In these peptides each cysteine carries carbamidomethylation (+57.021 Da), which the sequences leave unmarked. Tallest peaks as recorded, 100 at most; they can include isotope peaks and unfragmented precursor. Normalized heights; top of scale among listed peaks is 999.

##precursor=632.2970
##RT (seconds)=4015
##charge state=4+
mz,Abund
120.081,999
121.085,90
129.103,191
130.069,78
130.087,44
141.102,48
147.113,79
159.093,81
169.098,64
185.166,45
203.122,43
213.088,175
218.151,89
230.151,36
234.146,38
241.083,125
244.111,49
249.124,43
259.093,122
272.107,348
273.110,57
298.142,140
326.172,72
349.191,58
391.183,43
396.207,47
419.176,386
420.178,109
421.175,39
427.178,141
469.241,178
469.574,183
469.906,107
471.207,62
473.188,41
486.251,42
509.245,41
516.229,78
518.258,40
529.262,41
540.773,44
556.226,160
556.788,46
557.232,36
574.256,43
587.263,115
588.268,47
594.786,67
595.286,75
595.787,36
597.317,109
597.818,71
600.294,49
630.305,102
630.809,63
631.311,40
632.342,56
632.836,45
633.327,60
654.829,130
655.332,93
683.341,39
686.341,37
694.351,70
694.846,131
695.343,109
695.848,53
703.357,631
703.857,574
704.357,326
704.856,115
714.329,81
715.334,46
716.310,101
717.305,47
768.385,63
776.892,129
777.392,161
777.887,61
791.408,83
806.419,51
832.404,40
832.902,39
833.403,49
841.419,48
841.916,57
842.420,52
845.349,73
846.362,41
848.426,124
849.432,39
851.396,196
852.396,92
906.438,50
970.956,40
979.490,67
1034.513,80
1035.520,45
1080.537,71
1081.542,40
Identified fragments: 147.113: y1 +K, 218.151: y2 +A, 349.191: y3 +M, 486.251: y4 +H, 600.294: y5 +N, 851.396: y7 +HN, 979.490: y8 +K, 1080.537: y9 +T, 540.773: y9++, 597.317: y10++ +L, 654.829: y11++ +D, 703.357: y12++ +P, 469.241: y12+++, 776.892: y13++ +F, 518.258: y13+++, 841.419: y14++ +E, 272.107: b2 +(+26)-MN, 419.176: b3 +F, 516.229: b4 +P, 587.263: b5 +A, 716.310: b6 +E, 845.349: b7 +E, 129.103: y1-H2O, 130.087: y1-NH3, 694.351: y12-H2O++, 694.846: y12-NH3++, 768.385: y13-NH3++, 832.404: y14-H2O++, 130.069: a1, 244.111: a2, 391.183: a3, 141.102: internal-PA-CO, 169.098: internal-PA, 213.088: internal-PD, 230.151: internal-TK, 241.083: internal-EE-H2O, 259.093: internal-EE, 298.142: internal-PAE, 326.172: internal-PDL, 556.226: internal-PAEEE, 120.081: imm(F), 121.085: imm(F) isotope, 273.110: b2 isotope, 420.178: b3 isotope, 469.574: y12+++ isotope, 469.906: y12+++ 2nd isotope, 557.232: internal-PAEEE isotope, 588.268: b5 isotope, 597.818: y10++ isotope, 655.332: y11++ isotope, 695.343: y12-NH3++ isotope, 695.848: y12-NH3++ 2nd isotope, 703.857: y12++ isotope, 704.357: y12++ 2nd isotope, 704.856: y12++ 3rd isotope, 777.392: y13++ isotope, 777.887: y13++ 2nd isotope, 832.902: y14-H2O++ isotope, 833.403: y14-H2O++ 2nd isotope, 841.916: y14++ isotope, 842.420: y14++ 2nd isotope, 852.396: y7 isotope, 1081.542: y9 isotope
Putative peptide: (+26)-MNFPAEEEFPDLTKHNNHMAK (0.90)
PTMs: an acetaldehyde adduct on the N-terminus; Error: +4.8 ppm; Share of listed intensity explained: 80%; Bonds covered: 18 of 20; Measured neutral mass: 2525.159 Da; Order not shown by the fragments: M1-N2, H15-N16

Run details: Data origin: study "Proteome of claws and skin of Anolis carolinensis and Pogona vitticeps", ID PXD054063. The study covers Anolis carolinensis and Pogona vitticeps. The sample: material: back skin. Proteins were subjected to digestion with trypsin. How were the spectra acquired? On Orbitrap Exploris 480, using HCD.